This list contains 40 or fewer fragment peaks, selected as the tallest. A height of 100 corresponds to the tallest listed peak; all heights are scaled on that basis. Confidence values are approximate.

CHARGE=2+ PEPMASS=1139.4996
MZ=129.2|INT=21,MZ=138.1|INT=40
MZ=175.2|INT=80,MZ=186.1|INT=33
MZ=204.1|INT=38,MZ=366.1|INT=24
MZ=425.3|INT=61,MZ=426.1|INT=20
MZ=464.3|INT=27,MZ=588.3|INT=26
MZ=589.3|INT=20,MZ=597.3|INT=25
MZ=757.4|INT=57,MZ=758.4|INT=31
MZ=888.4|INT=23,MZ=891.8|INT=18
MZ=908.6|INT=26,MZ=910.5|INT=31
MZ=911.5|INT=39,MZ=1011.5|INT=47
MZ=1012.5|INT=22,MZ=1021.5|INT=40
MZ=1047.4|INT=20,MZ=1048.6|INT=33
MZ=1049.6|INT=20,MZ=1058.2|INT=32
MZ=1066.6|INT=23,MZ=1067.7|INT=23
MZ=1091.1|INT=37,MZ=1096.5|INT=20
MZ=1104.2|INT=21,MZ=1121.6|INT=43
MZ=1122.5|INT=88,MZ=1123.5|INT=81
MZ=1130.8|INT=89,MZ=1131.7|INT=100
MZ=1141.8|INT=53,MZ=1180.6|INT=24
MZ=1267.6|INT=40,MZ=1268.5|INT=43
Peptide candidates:
1. YGKDSC(+57.02)QGDSGGPLVC(+57.02)GDHLR (confidence 0.99)
Calculated mass: 2276.9903 Da
Error: -2.5 ppm
Explained intensity: 46%
Cleavages seen: 10 of 20
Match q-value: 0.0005
Source protein: Kallikrein-6 (KLK6, Q92876)
Residues the ladder does not order: G2-D4, S5-D9, P13-V15, G17-D18, H19-L20
Identified fragments: 175.2 = y1, 425.3 = y3, 597.3 = y5, 757.4 = y6, 1066.6 = y9, 1123.5 = y10, 1180.6 = y11, 1267.6 = y12, 1058.2 = y20^2+, 464.3 = b4, 1011.5 = b9, 1048.6 = y9-H2O, 1130.8 = parent-H2O^2+, 426.1 = y3 iso1, 758.4 = y6 iso1, 1012.5 = b9 iso1, 1049.6 = y9-H2O iso1

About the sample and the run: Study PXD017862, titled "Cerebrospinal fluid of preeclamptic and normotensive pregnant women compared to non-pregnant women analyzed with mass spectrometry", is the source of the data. This one is from Homo sapiens. Experimental condition: material: cerebrospinal fluid; clinical group: non-pregnant. The protease here was trypsin. Data were collected with HCD fragmentation on Orbitrap Fusion Lumos. Fragment masses are of low resolution, good to about 0.5 m/z.